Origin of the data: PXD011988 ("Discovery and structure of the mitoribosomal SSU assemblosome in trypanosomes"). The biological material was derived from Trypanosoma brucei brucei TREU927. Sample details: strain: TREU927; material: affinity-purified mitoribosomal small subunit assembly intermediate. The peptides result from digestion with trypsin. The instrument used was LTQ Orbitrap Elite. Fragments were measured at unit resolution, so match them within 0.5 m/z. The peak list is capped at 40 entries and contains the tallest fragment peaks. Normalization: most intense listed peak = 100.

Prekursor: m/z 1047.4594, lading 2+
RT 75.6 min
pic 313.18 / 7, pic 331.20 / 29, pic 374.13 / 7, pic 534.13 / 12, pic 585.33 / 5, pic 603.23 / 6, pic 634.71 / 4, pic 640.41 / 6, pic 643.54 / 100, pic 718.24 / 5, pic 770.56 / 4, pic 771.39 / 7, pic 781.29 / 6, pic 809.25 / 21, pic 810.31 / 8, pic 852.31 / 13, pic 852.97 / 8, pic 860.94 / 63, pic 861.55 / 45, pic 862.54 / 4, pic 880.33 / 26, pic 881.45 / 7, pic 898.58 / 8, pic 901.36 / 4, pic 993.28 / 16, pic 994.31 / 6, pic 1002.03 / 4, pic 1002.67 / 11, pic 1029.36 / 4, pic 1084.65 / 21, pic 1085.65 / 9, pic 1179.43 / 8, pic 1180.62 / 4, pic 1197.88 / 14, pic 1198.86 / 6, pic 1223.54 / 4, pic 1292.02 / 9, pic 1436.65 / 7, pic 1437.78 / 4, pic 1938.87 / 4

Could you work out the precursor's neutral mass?
Evaluating 2 × (m/z − 1.00728) gives 2092.904 Da.

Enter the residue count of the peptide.
16 residues in total.

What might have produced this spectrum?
{"[Gln->pyro-Glu]-QFDC[Carbamidomethyl]C[Carbamidomethyl]DAIWQELVDRR": "99%"}

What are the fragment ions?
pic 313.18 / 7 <y(2)-H2O>, pic 331.20 / 29 <y(2)>, pic 374.13 / 7 <b(3)>, pic 534.13 / 12 <b(4)>, pic 585.33 / 5 <?>, pic 603.23 / 6 <?>, pic 634.71 / 4 <?>, pic 640.41 / 6 <y(5)-H2O>, pic 643.54 / 100 <y(10)^2+>, pic 718.24 / 5 <?>, pic 770.56 / 4 <y(6)-NH3>, pic 771.39 / 7 <?>, pic 781.29 / 6 <a(6)>, pic 809.25 / 21 <b(6)>, pic 810.31 / 8 <b(6) isotope>, pic 852.31 / 13 <a(7)>, pic 852.97 / 8 <?>, pic 860.94 / 63 <y(13)^2+>, pic 861.55 / 45 <?>, pic 862.54 / 4 <?>, pic 880.33 / 26 <b(7)>, pic 881.45 / 7 <b(7) isotope>, pic 898.58 / 8 <y(7)-NH3>, pic 901.36 / 4 <?>, pic 993.28 / 16 <b(8)>, pic 994.31 / 6 <b(8) isotope>, pic 1002.03 / 4 <?>, pic 1002.67 / 11 <?>, pic 1029.36 / 4 <?>, pic 1084.65 / 21 <y(8)-NH3>, pic 1085.65 / 9 <y(8)-NH3 isotope>, pic 1179.43 / 8 <b(9)>, pic 1180.62 / 4 <b(9) isotope>, pic 1197.88 / 14 <?>, pic 1198.86 / 6 <?>, pic 1223.54 / 4 <?>, pic 1292.02 / 9 <?>, pic 1436.65 / 7 <b(11)>, pic 1437.78 / 4 <b(11) isotope>, pic 1938.87 / 4 <?>

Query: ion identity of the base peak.
m/z 643.54 is labelled y(10)^2+, which refers to the last 10 residues (AIWQELVDRR), charge 2+.